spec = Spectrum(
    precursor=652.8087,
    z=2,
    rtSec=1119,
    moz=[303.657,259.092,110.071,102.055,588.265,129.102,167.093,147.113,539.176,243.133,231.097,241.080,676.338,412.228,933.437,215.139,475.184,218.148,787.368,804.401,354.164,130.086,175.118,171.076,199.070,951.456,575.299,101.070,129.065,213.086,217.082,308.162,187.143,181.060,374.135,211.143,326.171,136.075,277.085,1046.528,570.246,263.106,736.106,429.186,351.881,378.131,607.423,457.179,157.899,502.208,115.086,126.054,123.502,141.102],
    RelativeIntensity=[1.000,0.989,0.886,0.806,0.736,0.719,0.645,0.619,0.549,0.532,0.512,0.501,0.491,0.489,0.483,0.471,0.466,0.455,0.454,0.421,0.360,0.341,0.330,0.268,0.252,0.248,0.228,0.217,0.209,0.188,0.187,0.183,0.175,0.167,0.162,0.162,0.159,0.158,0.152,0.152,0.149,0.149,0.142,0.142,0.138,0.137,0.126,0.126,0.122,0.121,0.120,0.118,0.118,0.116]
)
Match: EELEQTYH(cam)AK
P(correct): 90%
Modified residues: carbamidomethylation on H8; Explained intensity: 57%; Bond coverage: 8 of 9; Source protein: Lamin-B1 (LMNB1, P20700); Position in protein: 262-271; Residues the ladder does not order: none
Annotation:
m/z 259.092: b2+
m/z 110.071: imm H
m/z 102.055: a1+
m/z 129.102: y1-H2O+
m/z 147.113: y1+
m/z 243.133: internal EL
m/z 231.097: a2+
m/z 241.080: b2-H2O+
m/z 676.338: y5+
m/z 412.228: y3+
m/z 933.437: y7+
m/z 215.139: internal EL-CO
m/z 218.148: y2+
m/z 787.368: y6-NH3+
m/z 804.401: y6+
m/z 354.164: b3-H2O+
m/z 130.086: y1-NH3+
m/z 575.299: y4+
m/z 101.070: imm Q
m/z 136.075: imm Y
m/z 1046.528: y8+
m/z 429.186: internal YH(cam)A

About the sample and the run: The study covers Caenorhabditis elegans and Homo sapiens. Digest: trypsin. These are HCD spectra acquired on Q Exactive HF.